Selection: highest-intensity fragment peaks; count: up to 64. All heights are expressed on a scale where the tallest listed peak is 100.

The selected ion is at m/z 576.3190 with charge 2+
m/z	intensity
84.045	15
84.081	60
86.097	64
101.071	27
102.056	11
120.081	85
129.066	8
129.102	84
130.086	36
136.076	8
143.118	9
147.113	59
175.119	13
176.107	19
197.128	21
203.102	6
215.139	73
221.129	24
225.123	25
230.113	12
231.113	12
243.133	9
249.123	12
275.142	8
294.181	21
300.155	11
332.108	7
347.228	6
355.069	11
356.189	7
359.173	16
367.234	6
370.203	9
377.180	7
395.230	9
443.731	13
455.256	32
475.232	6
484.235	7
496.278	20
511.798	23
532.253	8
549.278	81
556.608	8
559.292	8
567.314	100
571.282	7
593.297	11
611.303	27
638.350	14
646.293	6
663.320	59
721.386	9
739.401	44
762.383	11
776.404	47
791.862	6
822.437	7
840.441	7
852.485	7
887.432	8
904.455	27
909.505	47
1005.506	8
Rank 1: ELGLKDTTFK
Certainty: confident, 99%
Mods: none
Chemical formula: C52H86N12O17
Error: +0.1 ppm
Intensity explained: 63%
Protein: serine-type D-Ala-D-Ala carboxypeptidase (BATR1942_10020, A0ABM5LYH5)
Position in protein: 153-162
Species: Bacillus atrophaeus
Neutral mass: 1150.623 Da
Fragment assignments: 567.314 (p-H2O²⁺), 120.081 (F immonium), 129.102 (y1-H2O), 215.139 (a2), 86.097 (L/I immonium), 84.081 (K-NH3 immonium), 147.113 (y1), 909.505 (y8), 739.401 (y6), 130.086 (y1-NH3), 455.256 (y8²⁺), 611.303 (y5), 225.123 (b2-H2O), 511.798 (y9²⁺), 294.181 (y2), 496.278 (y4), 84.045 (E-H2O immonium), 638.350 (b6-H2O), 593.297 (y5-H2O), 300.155 (b3), 102.056 (a1), 243.133 (b2), 370.203 (y6²⁺), 721.386 (y6-H2O), 395.230 (y3), 852.485 (y7), 840.441 (b8-H2O), 203.102 (int. TT)
Likely interfering peptide: FTQLNPYNR (2+), giving 175.119 (y1), 249.123 (b2), 377.180 (b3), 549.278 (y4), 663.320 (y5), 776.404 (y6), 1005.506 (y8)

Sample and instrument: The analysed material came from Bacillus atrophaeus ATCC 9372. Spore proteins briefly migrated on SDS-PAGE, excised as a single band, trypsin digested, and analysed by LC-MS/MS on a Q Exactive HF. Sample conditions: strain: ATCC 9372; material: spores; extract: SDS-PAGE single band, trypsin digest. Proteins were subjected to digestion with trypsin. Spectra were acquired on Q Exactive HF.